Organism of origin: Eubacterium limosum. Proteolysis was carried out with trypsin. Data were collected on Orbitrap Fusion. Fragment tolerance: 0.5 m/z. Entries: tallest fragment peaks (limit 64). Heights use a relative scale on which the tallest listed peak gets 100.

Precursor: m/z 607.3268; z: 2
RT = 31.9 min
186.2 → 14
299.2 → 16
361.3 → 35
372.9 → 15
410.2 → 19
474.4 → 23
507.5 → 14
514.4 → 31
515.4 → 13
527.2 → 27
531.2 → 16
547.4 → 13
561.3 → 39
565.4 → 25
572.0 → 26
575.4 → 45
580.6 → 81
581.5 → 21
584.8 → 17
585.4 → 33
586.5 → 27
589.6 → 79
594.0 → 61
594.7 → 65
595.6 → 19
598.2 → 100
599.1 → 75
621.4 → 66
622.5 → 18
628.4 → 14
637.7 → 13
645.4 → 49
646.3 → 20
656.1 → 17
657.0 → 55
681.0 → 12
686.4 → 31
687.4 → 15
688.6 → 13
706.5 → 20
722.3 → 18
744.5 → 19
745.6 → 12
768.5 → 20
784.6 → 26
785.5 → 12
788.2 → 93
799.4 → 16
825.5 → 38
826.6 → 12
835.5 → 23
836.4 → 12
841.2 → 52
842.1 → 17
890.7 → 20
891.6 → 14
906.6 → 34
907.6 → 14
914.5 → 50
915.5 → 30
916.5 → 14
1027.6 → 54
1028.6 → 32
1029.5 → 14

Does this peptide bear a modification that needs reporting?
No, there is none to report.

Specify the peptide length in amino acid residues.
It has 11 residues.

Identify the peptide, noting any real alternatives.
#1 EASTGFFITLK | confident, 99%

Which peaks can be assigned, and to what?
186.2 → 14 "n/a"
299.2 → 16 "n/a"
361.3 → 35 "y3"
372.9 → 15 "n/a"
410.2 → 19 "n/a"
474.4 → 23 "y4"
507.5 → 14 "y9 2+"
514.4 → 31 "n/a"
515.4 → 13 "n/a"
527.2 → 27 "n/a"
531.2 → 16 "n/a"
547.4 → 13 "n/a"
561.3 → 39 "n/a"
565.4 → 25 "n/a"
572.0 → 26 "n/a"
575.4 → 45 "n/a"
580.6 → 81 "n/a"
581.5 → 21 "n/a"
584.8 → 17 "n/a"
585.4 → 33 "n/a"
586.5 → 27 "n/a"
589.6 → 79 "n/a"
594.0 → 61 "n/a"
594.7 → 65 "n/a"
595.6 → 19 "n/a"
598.2 → 100 "precursor-H2O 2+"
599.1 → 75 "n/a"
621.4 → 66 "y5"
622.5 → 18 "y5 isotope"
628.4 → 14 "n/a"
637.7 → 13 "n/a"
645.4 → 49 "n/a"
646.3 → 20 "n/a"
656.1 → 17 "n/a"
657.0 → 55 "n/a"
681.0 → 12 "n/a"
686.4 → 31 "n/a"
687.4 → 15 "n/a"
688.6 → 13 "n/a"
706.5 → 20 "n/a"
722.3 → 18 "b7-H2O"
744.5 → 19 "n/a"
745.6 → 12 "n/a"
768.5 → 20 "y6"
784.6 → 26 "n/a"
785.5 → 12 "n/a"
788.2 → 93 "n/a"
799.4 → 16 "n/a"
825.5 → 38 "y7"
826.6 → 12 "y7 isotope"
835.5 → 23 "b8-H2O"
836.4 → 12 "b8-H2O isotope"
841.2 → 52 "n/a"
842.1 → 17 "n/a"
890.7 → 20 "n/a"
891.6 → 14 "n/a"
906.6 → 34 "n/a"
907.6 → 14 "n/a"
914.5 → 50 "n/a"
915.5 → 30 "n/a"
916.5 → 14 "n/a"
1027.6 → 54 "n/a"
1028.6 → 32 "n/a"
1029.5 → 14 "n/a"

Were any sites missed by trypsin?
It has none.

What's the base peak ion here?
m/z 598.2 is labelled precursor-H2O 2+, which refers to the whole peptide after loss of water.

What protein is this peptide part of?
Glycosyl transferase family 2 (B2M23_07250, A0AAC9QTE5), residues 72 to 82.

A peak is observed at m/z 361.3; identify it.
m/z 361.3 is y3: the last 3 residues (TLK), charge 1+.